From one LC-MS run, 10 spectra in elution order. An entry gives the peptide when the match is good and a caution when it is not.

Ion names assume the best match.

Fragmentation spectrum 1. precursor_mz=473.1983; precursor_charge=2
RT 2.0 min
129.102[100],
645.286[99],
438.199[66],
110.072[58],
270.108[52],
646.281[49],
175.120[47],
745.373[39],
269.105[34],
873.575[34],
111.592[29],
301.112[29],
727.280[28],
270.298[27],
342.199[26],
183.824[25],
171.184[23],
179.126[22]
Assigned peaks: nothing assigned
Candidates: unidentified
Precursor neutral mass: 944.382 Da

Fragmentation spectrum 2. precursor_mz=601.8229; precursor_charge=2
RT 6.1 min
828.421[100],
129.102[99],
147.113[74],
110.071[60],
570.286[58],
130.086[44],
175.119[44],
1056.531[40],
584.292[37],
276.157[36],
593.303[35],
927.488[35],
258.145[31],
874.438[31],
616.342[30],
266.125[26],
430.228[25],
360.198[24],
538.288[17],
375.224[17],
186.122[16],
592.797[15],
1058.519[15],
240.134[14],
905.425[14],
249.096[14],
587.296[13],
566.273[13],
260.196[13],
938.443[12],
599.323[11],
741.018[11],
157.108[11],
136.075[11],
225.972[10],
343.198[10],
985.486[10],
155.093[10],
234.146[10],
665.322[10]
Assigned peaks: 828.42: b8; 129.10: y1-H2O; 147.11: y1; 130.09: y1-NH3; 1056.53: b10; 276.16: y2; 593.30: p-NH3++; 927.49: b9; 258.15: y2-H2O; 616.34: b6; 375.22: y3
Candidates:
1) RISATSPDVEK	0.90
Explained intensity: 49% | Precursor neutral mass: 1201.631 Da | Order not shown by the fragments: R1-S6, P7-D8

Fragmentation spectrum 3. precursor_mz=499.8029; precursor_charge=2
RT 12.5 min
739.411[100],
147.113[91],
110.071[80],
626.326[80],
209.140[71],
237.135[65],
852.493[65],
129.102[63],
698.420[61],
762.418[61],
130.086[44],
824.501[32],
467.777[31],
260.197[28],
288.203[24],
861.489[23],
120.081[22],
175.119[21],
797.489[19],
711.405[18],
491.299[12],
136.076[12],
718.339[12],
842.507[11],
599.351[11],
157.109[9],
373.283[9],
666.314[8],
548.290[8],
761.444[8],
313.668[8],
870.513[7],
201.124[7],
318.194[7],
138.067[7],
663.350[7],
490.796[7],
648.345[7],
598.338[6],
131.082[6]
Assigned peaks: 739.41: b7; 147.11: y1; 626.33: b6; 237.14: b2-NH3; 852.49: b8; 129.10: y1-H2O; 130.09: y1-NH3; 824.50: a8; 260.20: y2; 842.51: y8; 373.28: y3; 313.67: b6++; 490.80: p-H2O++
Candidates:
1) RPTAAELLK	0.75
Precursor neutral mass: 997.591 Da

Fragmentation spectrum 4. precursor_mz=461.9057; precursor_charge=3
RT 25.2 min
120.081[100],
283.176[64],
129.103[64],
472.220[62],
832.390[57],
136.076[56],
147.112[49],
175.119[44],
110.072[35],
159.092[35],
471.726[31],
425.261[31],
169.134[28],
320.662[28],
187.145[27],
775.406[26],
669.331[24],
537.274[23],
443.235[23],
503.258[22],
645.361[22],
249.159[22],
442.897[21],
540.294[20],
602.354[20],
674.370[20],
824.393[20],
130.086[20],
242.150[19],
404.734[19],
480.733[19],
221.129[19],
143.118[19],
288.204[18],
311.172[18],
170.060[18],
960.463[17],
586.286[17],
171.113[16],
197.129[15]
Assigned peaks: nothing assigned
Candidates: no confident match
Precursor neutral mass: 1382.695 Da

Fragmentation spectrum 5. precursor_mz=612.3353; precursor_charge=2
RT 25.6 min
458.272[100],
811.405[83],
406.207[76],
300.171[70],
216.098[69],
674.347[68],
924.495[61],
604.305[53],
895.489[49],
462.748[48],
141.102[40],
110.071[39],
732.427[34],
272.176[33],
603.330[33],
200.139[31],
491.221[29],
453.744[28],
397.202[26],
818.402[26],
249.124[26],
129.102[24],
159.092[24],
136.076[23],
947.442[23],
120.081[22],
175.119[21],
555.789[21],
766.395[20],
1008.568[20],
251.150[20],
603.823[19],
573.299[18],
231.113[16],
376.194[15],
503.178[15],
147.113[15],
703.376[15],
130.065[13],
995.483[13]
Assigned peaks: 458.27: y4; 811.41: y7; 406.21: y7++; 300.17: b2; 674.35: y6; 924.50: y8; 462.75: y8++; 110.07: imm(H); 272.18: a2; 603.33: p-H2O++; 453.74: y8-H2O++; 397.20: y7-H2O++; 159.09: imm(W); 175.12: y1; 555.79: y9++; 766.40: b6; 251.15: internal LH; 603.82: p-NH3++; 573.30: y5
Candidates:
1) LWLHTDPVSR	0.90
Explained intensity: 59% | Precursor neutral mass: 1222.656 Da | Order not shown by the fragments: P7-S9
Likely co-fragmented peptide: EFEDVIDSNR [z=2] - 376.19: y3; 491.22: y4; 604.31: y5; 703.38: y6; 818.40: y7; 947.44: y8

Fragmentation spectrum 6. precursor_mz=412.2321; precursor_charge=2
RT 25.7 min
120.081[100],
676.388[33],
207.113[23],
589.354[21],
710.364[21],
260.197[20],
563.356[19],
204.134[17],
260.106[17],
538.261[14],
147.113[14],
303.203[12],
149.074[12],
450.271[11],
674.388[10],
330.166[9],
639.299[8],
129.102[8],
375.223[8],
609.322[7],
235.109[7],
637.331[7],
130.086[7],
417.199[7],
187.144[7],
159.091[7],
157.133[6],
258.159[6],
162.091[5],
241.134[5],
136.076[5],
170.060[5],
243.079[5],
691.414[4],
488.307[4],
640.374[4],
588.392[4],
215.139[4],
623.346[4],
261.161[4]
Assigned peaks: 120.08: imm(F); 676.39: y6; 207.11: a2; 589.35: y5; 260.20: y2; 147.11: y1; 330.17: internal TLD; 129.10: y1-H2O; 375.22: y3; 235.11: b2; 130.09: y1-NH3; 417.20: internal STLD; 187.14: internal TL-CO; 488.31: y4; 215.14: internal TL
Candidates:
1) FSTLDIK	0.90
Explained intensity: 55% | Precursor neutral mass: 822.450 Da | Order not shown by the fragments: none

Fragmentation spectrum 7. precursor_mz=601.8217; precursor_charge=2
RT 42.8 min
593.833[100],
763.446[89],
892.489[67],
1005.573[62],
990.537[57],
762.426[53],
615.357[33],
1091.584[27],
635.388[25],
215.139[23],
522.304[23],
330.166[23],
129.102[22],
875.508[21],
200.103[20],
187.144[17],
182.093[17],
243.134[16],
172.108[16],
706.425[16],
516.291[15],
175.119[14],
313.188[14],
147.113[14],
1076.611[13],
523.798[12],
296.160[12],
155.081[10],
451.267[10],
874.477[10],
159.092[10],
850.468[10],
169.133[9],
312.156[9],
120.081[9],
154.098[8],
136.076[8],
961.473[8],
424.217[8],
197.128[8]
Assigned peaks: 615.36: y5-NH3; 175.12: y1; 850.47: y7
Candidates:
1) KHSSMTRLSR	0.25
2) [+42.0106]-GDKELTWALK	0.10
Precursor neutral mass: 1201.629 Da

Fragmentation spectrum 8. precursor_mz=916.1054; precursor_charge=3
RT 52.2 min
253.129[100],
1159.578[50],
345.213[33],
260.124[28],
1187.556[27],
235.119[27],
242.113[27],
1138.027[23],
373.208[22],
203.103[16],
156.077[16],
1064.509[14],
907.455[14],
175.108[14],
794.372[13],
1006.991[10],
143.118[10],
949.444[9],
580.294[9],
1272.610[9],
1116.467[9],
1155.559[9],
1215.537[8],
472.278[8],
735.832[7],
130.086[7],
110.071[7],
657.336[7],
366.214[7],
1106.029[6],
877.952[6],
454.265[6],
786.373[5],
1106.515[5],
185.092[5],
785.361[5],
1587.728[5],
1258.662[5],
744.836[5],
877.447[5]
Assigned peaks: nothing assigned
Candidates: unidentified
Precursor neutral mass: 2745.294 Da

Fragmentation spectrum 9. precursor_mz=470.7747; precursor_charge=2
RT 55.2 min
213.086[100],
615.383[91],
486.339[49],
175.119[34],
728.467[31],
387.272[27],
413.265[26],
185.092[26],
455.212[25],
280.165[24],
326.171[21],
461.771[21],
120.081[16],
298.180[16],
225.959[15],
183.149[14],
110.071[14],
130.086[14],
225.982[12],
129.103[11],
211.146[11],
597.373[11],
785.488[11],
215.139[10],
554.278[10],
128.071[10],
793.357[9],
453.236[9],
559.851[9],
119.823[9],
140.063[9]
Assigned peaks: nothing assigned
Candidates: unidentified
Precursor neutral mass: 939.535 Da

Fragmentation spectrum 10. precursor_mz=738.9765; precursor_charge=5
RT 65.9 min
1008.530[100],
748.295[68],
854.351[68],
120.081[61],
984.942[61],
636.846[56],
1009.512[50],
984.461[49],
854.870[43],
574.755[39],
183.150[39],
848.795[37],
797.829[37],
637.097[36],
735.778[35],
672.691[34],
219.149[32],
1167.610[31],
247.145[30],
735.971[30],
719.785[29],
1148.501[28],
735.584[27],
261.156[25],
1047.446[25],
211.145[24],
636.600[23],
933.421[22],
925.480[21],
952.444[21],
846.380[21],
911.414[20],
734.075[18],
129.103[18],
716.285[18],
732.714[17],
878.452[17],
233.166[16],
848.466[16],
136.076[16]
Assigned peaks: 1008.53: y19++; 120.08: imm(F); 574.76: b10++; 848.80: y24+++ M+1; 735.78: p-NH3^5 M+1; 672.69: y19+++; 1148.50: b10; 735.58: p-NH3^5; 261.16: y2; 1047.45: b9; 933.42: b8; 846.38: b7; 129.10: y1-H2O; 848.47: y24+++
Candidates:
1) RPDQDSFSNTPIGFIPLGSHNSLSPSLHLLSDNK	0.60
Precursor neutral mass: 3689.846 Da

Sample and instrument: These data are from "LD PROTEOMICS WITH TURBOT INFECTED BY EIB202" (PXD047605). This sample is of Scophthalmus maximus origin. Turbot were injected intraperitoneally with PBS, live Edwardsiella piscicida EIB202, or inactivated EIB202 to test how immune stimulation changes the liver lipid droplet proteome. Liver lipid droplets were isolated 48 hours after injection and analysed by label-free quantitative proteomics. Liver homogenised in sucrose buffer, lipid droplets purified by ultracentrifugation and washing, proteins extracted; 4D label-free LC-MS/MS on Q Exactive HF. Conditions of this sample: material: liver lipid droplets; time: 48 hours post-injection; treatment: PBS injection (control). Protease for the digest: trypsin. MS/MS on Q Exactive HF, fragmentation by HCD.